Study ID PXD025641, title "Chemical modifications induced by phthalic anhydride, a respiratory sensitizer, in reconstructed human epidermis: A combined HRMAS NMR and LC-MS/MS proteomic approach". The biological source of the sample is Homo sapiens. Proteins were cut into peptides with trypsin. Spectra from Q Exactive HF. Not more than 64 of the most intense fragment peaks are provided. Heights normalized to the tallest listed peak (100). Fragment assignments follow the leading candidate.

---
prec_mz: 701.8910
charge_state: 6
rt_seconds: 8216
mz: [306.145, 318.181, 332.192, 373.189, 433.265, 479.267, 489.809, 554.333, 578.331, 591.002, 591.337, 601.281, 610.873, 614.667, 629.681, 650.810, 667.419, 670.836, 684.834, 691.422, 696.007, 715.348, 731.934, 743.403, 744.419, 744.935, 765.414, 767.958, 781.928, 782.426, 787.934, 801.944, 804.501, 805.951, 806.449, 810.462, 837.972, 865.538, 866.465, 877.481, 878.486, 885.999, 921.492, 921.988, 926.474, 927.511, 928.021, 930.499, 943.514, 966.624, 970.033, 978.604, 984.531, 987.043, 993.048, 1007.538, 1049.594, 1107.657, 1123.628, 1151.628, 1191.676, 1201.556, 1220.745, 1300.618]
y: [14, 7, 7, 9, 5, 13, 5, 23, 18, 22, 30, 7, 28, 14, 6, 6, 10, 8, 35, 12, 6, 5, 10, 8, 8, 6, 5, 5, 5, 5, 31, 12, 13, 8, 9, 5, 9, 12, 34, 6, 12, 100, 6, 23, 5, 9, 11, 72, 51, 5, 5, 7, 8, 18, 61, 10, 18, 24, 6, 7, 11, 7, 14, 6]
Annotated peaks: 744.42: y12++, 787.93: y13++, 886.00: y15++, 591.00: y15+++, 943.51: y16++, 993.05: y17++, 1049.59: y18++, 1151.63: y20++, 865.54: b9, 433.27: b9++, 978.60: b10, 489.81: b10++, 1107.66: b11, 554.33: b11++, 1220.75: b12, 610.87: b12++, 667.42: b13++, 731.93: b14++, 877.48: y15-NH3++, 984.53: y17-NH3++, 306.15: TGF internal, 318.18: GFI internal, 591.34: y15+++ isotope
What it could be: {"IGLVRPGTALELLEAQAATGFIVDPVSNLRLPVEEAYKR": "90%"}
Elemental formula: C190H313N51O56; Mass error: -4.5 ppm; Backbone bonds with an ion: 13 of 38; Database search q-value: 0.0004; Source protein: Desmoplakin (DSP, P15924); Residues: 2280-2318; Observed mass: 4205.302 Da
Likely also present: MLQEDELRDAVLLVFANK [z=3] - 332.19: y3, 373.19: b3, 578.33: y5, 804.50: y7, 1201.56: b10, 1300.62: b11